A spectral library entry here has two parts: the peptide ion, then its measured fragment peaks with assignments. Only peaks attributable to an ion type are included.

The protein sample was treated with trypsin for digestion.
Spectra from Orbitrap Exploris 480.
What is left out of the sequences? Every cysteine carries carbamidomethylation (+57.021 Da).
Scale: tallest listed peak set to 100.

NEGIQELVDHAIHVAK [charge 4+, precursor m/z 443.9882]
129.102:100 (y1-H2O)
989.551:85 (y9)
110.071:81 (imm(H))
147.113:68 (y1)
890.480:63 (y8)
775.456:54 (y7)
218.150:52 (y2)
201.123:48 (y2-NH3)
1341.724:35 (y12-H2O)
130.086:34 (y1-NH3)
1102.636:30 (y10)
244.093:27 (b2)
638.398:27 (y6)
1231.676:26 (y11)
671.860:25 (y12-NH3++)
301.115:18 (b3)
454.278:17 (y4)
322.187:16 (internal HAI)
Confidence: 99%

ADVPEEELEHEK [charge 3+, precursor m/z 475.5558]
1139.519:100 (y9)
1042.468:38 (y8)
913.426:35 (y7)
1024.458:15 (y8-H2O)
199.108:15 (internal PE-CO)
227.103:13 (internal PE)
413.214:12 (y3)
187.071:12 (b2)
784.383:11 (y6)
655.341:9 (y5)
895.415:7 (y7-H2O)
542.256:7 (y4)
1121.507:7 (y9-H2O)
159.076:6 (a2)
485.188:6 (internal PEEE)
356.145:5 (internal PEE)
258.145:5 (a3)
267.109:5 (internal EH)
110.071:5 (imm(H))
727.314:4 (internal PEEELE)
147.113:4 (y1)
598.272:3 (internal PEEEL)
129.102:3 (y1-H2O)
276.156:3 (y2)
524.247:3 (y4-H2O)
766.372:3 (y6-H2O)
509.235:2 (internal ELEH)
130.086:2 (y1-NH3)
619.796:1 (y10++)
286.139:1 (b3)
396.151:1 (internal EHE)
241.082:1 (internal EE-H2O)
380.193:1 (internal LEH)
259.093:1 (internal EE)
388.135:1 (internal EEE)
Confidence: 99%

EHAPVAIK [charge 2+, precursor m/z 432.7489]
147.113:100 (y1)
249.098:96 (b2-H2O)
598.392:93 (y6)
129.102:80 (y1-H2O)
527.354:76 (y5)
267.109:76 (b2)
320.135:54 (b3-H2O)
130.086:52 (y1-NH3)
516.259:50 (b5-H2O)
735.449:48 (y7)
338.145:46 (b3)
110.071:46 (imm(H))
268.166:43 (internal APV)
339.203:35 (internal APVA)
587.293:34 (b6-H2O)
260.197:27 (y2)
605.305:26 (b6)
331.233:23 (y3)
381.249:17 (internal PVAI)
405.226:16 (internal HAPV)
534.266:12 (b5)
Confidence: 99%